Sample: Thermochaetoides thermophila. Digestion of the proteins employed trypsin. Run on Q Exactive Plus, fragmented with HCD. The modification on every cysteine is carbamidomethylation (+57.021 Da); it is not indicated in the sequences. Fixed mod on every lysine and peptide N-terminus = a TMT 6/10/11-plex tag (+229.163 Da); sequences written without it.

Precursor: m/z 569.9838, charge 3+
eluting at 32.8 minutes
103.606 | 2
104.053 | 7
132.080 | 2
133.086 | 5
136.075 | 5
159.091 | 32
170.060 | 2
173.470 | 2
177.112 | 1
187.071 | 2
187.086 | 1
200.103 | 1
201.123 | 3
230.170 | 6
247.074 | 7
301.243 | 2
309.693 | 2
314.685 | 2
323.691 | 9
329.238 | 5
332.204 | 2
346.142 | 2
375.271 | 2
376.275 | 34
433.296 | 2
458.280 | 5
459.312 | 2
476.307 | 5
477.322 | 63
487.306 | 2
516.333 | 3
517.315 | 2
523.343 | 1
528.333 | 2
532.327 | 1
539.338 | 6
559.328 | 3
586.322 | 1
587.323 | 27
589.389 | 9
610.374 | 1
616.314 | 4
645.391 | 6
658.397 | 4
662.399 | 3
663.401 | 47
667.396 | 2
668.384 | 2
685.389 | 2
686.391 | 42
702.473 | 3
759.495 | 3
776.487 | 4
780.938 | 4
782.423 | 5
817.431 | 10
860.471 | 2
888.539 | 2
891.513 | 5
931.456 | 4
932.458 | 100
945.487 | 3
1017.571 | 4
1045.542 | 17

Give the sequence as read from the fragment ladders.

At charge 3+, a precursor m/z of 569.9838 gives a neutral mass of 1706.930 Da.

y series, read from the C-terminus, beginning at water plus a proton (19.018):
y1 376.275: +357.257 = K(+229.16)
y2 477.322: +101.047 = T
y3 663.401: +186.079 = W
y4 776.487: +113.086 = L/I
y5 891.513: +115.026 = D
The gap from the last y ion to the whole peptide (MH+) is 816.42, which corresponds to a gap that this step does not resolve

b-ion ladder, read starting at the N-terminus, from a single proton (1.007):
b1 329.238: +328.231 = V with the terminal +229.16
b2 458.280: +129.042 = E
b3 587.323: +129.043 = E
b4 686.391: +99.068 = V
b5 817.431: +131.040 = M
b6 932.458: +115.027 = D
b7 1045.542: +113.084 = L/I
Beyond the last b ion, up to the whole peptide (MH+, less water): 644.38 = a gap that this step does not resolve

The sequence assigned to this spectrum is VEEVMDIWTK, and its computed mass is 1706.932 Da. Note that the steps do not separate L from I.

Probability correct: 99%
Ion assignments: 104.053: imm M | 159.091: imm W | 230.170: tag ion | 247.074: int. MD | 301.243: a1 | 323.691: y3-NH3(2+) | 329.238: b1 | 332.204: y3(2+) | 346.142: int. VMD | 376.275: y1 | 458.280: b2 | 459.312: y2-H2O | 477.322: y2 | 559.328: a3 | 587.323: b3 | 645.391: y3-H2O | 658.397: a4 | 663.401: y3 | 668.384: b4-H2O | 686.391: b4 | 776.487: y4 | 817.431: b5 | 891.513: y5 | 932.458: b6 | 1045.542: b7